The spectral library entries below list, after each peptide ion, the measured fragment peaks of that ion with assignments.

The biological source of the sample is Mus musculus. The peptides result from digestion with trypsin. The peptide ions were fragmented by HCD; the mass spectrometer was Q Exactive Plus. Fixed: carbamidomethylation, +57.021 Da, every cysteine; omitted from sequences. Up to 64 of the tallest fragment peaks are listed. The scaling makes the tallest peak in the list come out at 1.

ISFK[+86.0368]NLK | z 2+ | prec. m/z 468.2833
822.476 | 1.00 <y6>
170.118 | 0.59
374.241 | 0.46 <y3>
187.145 | 0.46
588.374 | 0.45 <y4>
735.443 | 0.43 <y5>
173.129 | 0.38 <a2>
120.081 | 0.37 <imm. F>
329.183 | 0.36 <int. K[+86.0368]N>
449.240 | 0.29 <int. SFK[+86.0368]>
476.252 | 0.23 <int. FK[+86.0368]N>
362.208 | 0.19 <int. FK[+86.0368]>
147.113 | 0.19 <y1>
152.107 | 0.18
201.124 | 0.17 <b2>
207.113 | 0.17 <int. SF-CO>
129.103 | 0.16 <y1-H2O>
563.284 | 0.15 <int. SFK[+86.0368]N>
357.217 | 0.14 <y3-NH3>
260.198 | 0.14 <y2>
399.261 | 0.12
804.467 | 0.11 <y6-H2O>
676.371 | 0.11 <b5>
442.266 | 0.11 <int. K[+86.0368]NL>
136.076 | 0.10
805.455 | 0.10 <y6-NH3>
431.231 | 0.09 <int. SFK[+86.0368]-H2O>
571.347 | 0.08 <y4-NH3>
130.087 | 0.08 <y1-NH3>
200.140 | 0.08 <int. NL-CO>
132.102 | 0.07
243.133 | 0.07
197.128 | 0.06
477.249 | 0.06
311.172 | 0.06
228.135 | 0.06 <int. NL>
275.140 | 0.06
284.162 | 0.05
368.226 | 0.05 <y5++>
333.187 | 0.05
381.251 | 0.05
659.338 | 0.05 <b5-NH3>
518.257 | 0.04
157.134 | 0.04
658.361 | 0.04 <b5-H2O>
173.483 | 0.04
547.322 | 0.04
570.364 | 0.04 <y4-H2O>
175.119 | 0.04
459.226 | 0.04
504.248 | 0.03
235.109 | 0.03 <int. SF>
334.214 | 0.03 <int. FK[+86.0368]-CO>
169.134 | 0.03
787.436 | 0.03
517.305 | 0.03
631.353 | 0.03
183.113 | 0.03 <b2-H2O>
110.072 | 0.03
286.177 | 0.03 <y4-NH3++>
252.135 | 0.03
350.210 | 0.03
545.279 | 0.03
242.151 | 0.03
Posterior probability: 90%

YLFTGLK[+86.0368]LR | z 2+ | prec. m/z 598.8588
920.561 | 1.00 <y7>
136.076 | 0.96 <imm. Y>
249.160 | 0.84 <a2>
773.490 | 0.64 <y6>
672.442 | 0.44 <y5>
277.154 | 0.30 <b2>
120.081 | 0.29 <imm. F>
170.118 | 0.18
175.119 | 0.16 <y1>
1033.642 | 0.12 <y8>
187.144 | 0.09
502.335 | 0.08 <y3>
615.421 | 0.08 <y4>
221.128 | 0.08
173.472 | 0.08
438.272 | 0.07
455.299 | 0.06
903.551 | 0.06 <y7-H2O isotope>
485.311 | 0.06 <y3-NH3>
288.205 | 0.06 <y2>
902.547 | 0.06 <y7-H2O>
652.406 | 0.05
300.230 | 0.05 <int. LK[+86.0368]-CO>
948.560 | 0.05
173.491 | 0.05
176.106 | 0.05
783.472 | 0.05
328.225 | 0.04 <int. LK[+86.0368]>
486.298 | 0.04
249.128 | 0.04
832.409 | 0.04
367.234 | 0.04
385.244 | 0.04 <int. GLK[+86.0368]>
233.165 | 0.04 <int. LF-CO>
801.498 | 0.04
877.527 | 0.04
105.065 | 0.04
147.112 | 0.03
110.071 | 0.03
1159.529 | 0.03
456.822 | 0.03
401.221 | 0.03
261.161 | 0.03 <int. LF>
1009.982 | 0.03
401.283 | 0.03
183.149 | 0.03
268.166 | 0.03
288.136 | 0.03
893.271 | 0.03
356.943 | 0.03
152.107 | 0.03
237.487 | 0.03
364.838 | 0.03
325.983 | 0.02
197.039 | 0.02
421.416 | 0.02
182.725 | 0.02
729.468 | 0.02
290.589 | 0.02
410.299 | 0.02
193.902 | 0.02
129.103 | 0.02
146.638 | 0.01
102.289 | 0.01
Posterior probability: 90%

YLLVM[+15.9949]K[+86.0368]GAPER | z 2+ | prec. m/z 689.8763
249.160 | 1.00 <a2>
277.155 | 0.85 <b2>
136.076 | 0.82 <imm. Y>
826.445 | 0.62 <y7-CH4SO>
1038.597 | 0.61 <y9-CH4SO>
925.515 | 0.57 <y8-CH4SO>
529.275 | 0.48 <y5>
890.444 | 0.44 <y7>
743.407 | 0.38 <y6>
401.216 | 0.33 <y3>
989.511 | 0.31 <y8>
1102.596 | 0.27 <y9>
175.120 | 0.21 <y1>
390.241 | 0.19 <b3>
384.189 | 0.14 <y3-NH3>
170.118 | 0.14
185.165 | 0.14 <int. LV-CO>
472.254 | 0.12 <y4>
445.727 | 0.08 <y7++>
799.420 | 0.08
360.194 | 0.07 <int. LVM[+15.9949]>
1151.687 | 0.06 <y10-CH4SO>
227.176 | 0.06 <int. LL>
199.181 | 0.06 <int. LL-CO>
213.161 | 0.06 <int. LV>
463.261 | 0.06 <y8-CH4SO++>
152.107 | 0.05
187.145 | 0.05
809.427 | 0.05
998.489 | 0.05
129.102 | 0.04
519.805 | 0.04
495.262 | 0.04 <y8++>
166.087 | 0.04
120.081 | 0.04
804.428 | 0.04
1101.548 | 0.04
283.145 | 0.03
362.176 | 0.03 <int. M[+15.9949]K[+86.0368]>
872.436 | 0.03 <y7-H2O>
1215.691 | 0.03 <y10>
173.488 | 0.03
725.402 | 0.03 <y6-H2O>
165.070 | 0.03
138.055 | 0.03
147.113 | 0.03
405.219 | 0.03
413.722 | 0.03
247.112 | 0.03 <int. VM[+15.9949]>
219.081 | 0.03
368.162 | 0.02
110.071 | 0.02
826.262 | 0.02
1161.571 | 0.02
857.465 | 0.02
326.246 | 0.02 <int. LLV>
399.202 | 0.02
974.470 | 0.02
345.219 | 0.02
769.504 | 0.02
436.719 | 0.02 <y7-H2O++>
987.497 | 0.02
424.189 | 0.02
908.484 | 0.02
Posterior probability: 90%

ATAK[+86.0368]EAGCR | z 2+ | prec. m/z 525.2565
592.253 | 1.00 <y5>
463.209 | 0.60 <y4>
877.422 | 0.59 <y7>
170.118 | 0.56
806.385 | 0.45 <y6>
145.097 | 0.29 <a2>
155.082 | 0.28 <b2-H2O>
392.171 | 0.22 <y3>
187.145 | 0.20
173.093 | 0.19 <b2>
152.107 | 0.17
129.102 | 0.15
226.119 | 0.14 <b3-H2O>
175.119 | 0.14 <y1>
403.696 | 0.12 <y6++>
574.241 | 0.11 <y5-H2O>
100.076 | 0.09
286.175 | 0.08 <int. AK[+86.0368]>
269.149 | 0.06
415.222 | 0.06 <int. AK[+86.0368]E>
859.409 | 0.06 <y7-H2O>
173.485 | 0.06
127.086 | 0.05
344.183 | 0.05 <int. K[+86.0368]E>
575.231 | 0.05 <y5-NH3>
788.373 | 0.05 <y6-H2O>
318.122 | 0.05 <y2-NH3>
243.133 | 0.04
181.096 | 0.04
446.184 | 0.04 <y4-NH3>
110.059 | 0.04
385.686 | 0.04
110.070 | 0.04
158.091 | 0.04 <y1-NH3>
215.139 | 0.04
316.184 | 0.04
988.449 | 0.04
375.146 | 0.03 <y3-NH3>
147.112 | 0.03
394.689 | 0.03 <y6-H2O++>
397.208 | 0.03 <int. AK[+86.0368]E-H2O>
261.156 | 0.03
268.166 | 0.03
921.461 | 0.03
806.211 | 0.03
393.170 | 0.03
387.226 | 0.03 <int. TAK[+86.0368]>
516.258 | 0.03
258.180 | 0.03 <int. AK[+86.0368]-CO>
978.473 | 0.03 <y8>
335.149 | 0.03 <y2>
156.101 | 0.02
326.171 | 0.02 <int. K[+86.0368]E-H2O>
870.903 | 0.02
361.188 | 0.02
369.215 | 0.02 <int. TAK[+86.0368]-H2O>
780.041 | 0.02
368.793 | 0.02
244.096 | 0.02
430.209 | 0.02 <y7-H2O++>
410.717 | 0.02
771.352 | 0.02
862.180 | 0.02
401.405 | 0.02
Posterior probability: 90%